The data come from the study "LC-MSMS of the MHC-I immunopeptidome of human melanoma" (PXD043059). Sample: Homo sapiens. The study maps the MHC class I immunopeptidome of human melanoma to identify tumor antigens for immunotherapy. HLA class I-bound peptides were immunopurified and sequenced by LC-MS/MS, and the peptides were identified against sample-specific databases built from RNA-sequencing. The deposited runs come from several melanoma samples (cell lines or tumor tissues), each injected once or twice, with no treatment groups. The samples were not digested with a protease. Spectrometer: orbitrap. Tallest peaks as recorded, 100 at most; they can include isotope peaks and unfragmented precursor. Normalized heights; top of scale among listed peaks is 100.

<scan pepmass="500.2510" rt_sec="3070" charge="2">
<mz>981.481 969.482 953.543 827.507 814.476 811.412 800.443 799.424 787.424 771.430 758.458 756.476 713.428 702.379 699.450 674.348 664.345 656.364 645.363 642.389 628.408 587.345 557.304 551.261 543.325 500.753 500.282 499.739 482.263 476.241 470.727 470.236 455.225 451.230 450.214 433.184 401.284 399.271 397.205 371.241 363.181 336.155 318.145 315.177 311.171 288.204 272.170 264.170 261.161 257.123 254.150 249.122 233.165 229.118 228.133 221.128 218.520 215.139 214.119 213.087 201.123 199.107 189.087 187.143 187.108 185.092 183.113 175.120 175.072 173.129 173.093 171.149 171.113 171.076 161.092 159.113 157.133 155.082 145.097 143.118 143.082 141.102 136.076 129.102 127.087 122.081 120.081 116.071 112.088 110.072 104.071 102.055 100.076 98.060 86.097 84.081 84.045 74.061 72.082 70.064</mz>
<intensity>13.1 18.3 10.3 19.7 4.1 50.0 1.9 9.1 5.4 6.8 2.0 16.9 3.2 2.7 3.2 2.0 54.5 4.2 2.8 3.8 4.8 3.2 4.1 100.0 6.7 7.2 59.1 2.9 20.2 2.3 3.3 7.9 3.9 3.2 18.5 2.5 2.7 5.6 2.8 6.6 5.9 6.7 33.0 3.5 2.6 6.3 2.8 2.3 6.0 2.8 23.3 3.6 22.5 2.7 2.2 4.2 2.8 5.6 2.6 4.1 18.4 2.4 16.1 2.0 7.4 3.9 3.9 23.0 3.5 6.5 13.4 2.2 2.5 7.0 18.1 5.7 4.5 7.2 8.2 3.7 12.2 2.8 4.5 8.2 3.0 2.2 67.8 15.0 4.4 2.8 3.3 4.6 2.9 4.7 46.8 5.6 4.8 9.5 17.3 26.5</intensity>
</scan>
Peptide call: STFITSGMR [99%]
Modifications: none | Precursor error: +1.9 ppm | Organism: Homo sapiens | Precursor neutral mass: 998.487 Da
Labelled peaks: y1 +R (175.120), y3 +GM (363.181), y4 +S (450.214), y5 +T (551.261), y6 +I (664.345), y7 +F (811.412), b2 +ST (189.087), b3 +F (336.155), y4-NH3 (433.184), y7-H2O^2 (397.205), b2-H2O (171.076), b3-H2O (318.145), a2 (161.092), internal IT-CO (187.143), internal IT (215.139), internal TF-CO (221.128), internal FI-CO (233.165), internal TF (249.122), internal FI (261.161), imm T (74.061), imm L/I (86.097), imm R-NH3 (112.088), imm F (120.081)